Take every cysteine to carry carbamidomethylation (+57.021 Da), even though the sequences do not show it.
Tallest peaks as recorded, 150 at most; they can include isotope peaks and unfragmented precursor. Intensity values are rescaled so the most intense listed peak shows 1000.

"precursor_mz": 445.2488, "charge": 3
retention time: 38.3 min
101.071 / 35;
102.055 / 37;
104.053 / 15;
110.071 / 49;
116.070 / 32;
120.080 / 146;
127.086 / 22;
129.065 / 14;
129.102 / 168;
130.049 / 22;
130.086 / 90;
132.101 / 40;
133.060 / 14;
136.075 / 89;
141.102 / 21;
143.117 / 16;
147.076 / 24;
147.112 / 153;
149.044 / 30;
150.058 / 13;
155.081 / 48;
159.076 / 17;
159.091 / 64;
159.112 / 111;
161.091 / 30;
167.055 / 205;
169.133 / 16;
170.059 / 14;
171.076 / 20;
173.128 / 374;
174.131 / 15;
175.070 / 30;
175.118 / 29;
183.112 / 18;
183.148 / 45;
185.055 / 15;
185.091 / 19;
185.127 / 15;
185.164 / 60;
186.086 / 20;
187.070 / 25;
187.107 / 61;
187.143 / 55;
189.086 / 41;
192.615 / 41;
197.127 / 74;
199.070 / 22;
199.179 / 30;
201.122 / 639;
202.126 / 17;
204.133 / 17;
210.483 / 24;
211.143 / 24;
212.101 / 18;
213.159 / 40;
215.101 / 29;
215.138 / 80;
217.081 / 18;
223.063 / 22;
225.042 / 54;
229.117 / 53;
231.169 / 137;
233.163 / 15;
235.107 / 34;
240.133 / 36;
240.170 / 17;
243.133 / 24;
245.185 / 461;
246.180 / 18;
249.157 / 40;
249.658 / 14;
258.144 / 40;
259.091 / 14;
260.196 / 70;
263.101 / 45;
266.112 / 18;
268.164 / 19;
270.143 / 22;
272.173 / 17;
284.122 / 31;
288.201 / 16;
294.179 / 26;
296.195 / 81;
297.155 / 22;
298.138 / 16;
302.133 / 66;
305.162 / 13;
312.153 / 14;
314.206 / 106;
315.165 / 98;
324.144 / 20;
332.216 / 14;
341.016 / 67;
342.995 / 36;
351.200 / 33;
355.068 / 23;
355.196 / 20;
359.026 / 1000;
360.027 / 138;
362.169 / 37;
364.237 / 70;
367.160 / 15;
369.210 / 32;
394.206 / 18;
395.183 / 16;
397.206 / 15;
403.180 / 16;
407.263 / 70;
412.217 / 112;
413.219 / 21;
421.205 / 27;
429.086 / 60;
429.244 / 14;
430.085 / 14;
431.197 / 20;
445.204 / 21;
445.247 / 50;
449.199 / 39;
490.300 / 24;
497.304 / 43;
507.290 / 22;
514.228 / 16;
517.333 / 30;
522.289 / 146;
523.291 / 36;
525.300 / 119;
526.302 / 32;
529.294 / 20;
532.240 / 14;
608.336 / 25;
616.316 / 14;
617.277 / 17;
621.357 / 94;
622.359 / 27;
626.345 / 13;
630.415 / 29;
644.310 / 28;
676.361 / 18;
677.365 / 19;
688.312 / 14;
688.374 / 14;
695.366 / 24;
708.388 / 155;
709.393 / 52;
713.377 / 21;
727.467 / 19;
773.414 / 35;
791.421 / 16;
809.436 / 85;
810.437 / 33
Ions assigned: immonium E 102.06; immonium F 120.08; y1-H2O 129.10; y1-NH3 130.09; y1 147.11; y3^2 204.13; b2-H2O 240.13; b2 258.14; y2 260.20; internal-EGP-H2O 266.11; internal-GPI 268.16; internal-EGP 284.12; b3-H2O 297.16; b3-NH3 298.14; internal-SVD 302.13; b6-NH3^2 305.16; b3 315.17; internal-VDF 362.17; internal-GPIT 369.21; b4-H2O 394.21; internal-EGPI 397.21; internal-TSVD 403.18; y3 407.26; b4 412.22; b4+i 413.22; prec^3 445.25; internal-SVDF 449.20; a5 497.30; b5-H2O 507.29; y4 522.29; y4+i 523.29; b5 525.30; b5+i 526.30; b6-H2O 608.34; y5 621.36; y5+i 622.36; b6 626.35; b7-H2O 695.37; y6 708.39; y6+i 709.39; b7 713.38; y7-H2O 791.42; y7 809.44; y7+i 810.44
Call: KEGPITSVDFIK
Assignment confidence: 0.99
PTMs: none | Precursor error: -3.3 ppm | Explained intensity: 29% | Cleavages seen: 10 of 11 | Protein match: Calbindin-32-like isoform X1 (LOC116306424, A0A6P8J2P9) | Measured neutral mass: 1332.725 Da

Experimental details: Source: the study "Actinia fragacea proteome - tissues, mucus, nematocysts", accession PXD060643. The sample analysed here came from Actinia fragacea. Recorded for this sample: extract: SDT buffer protein extract, trypsin digest. The digest was prepared with trypsin. Which instrument and fragmentation? Q Exactive HF and HCD.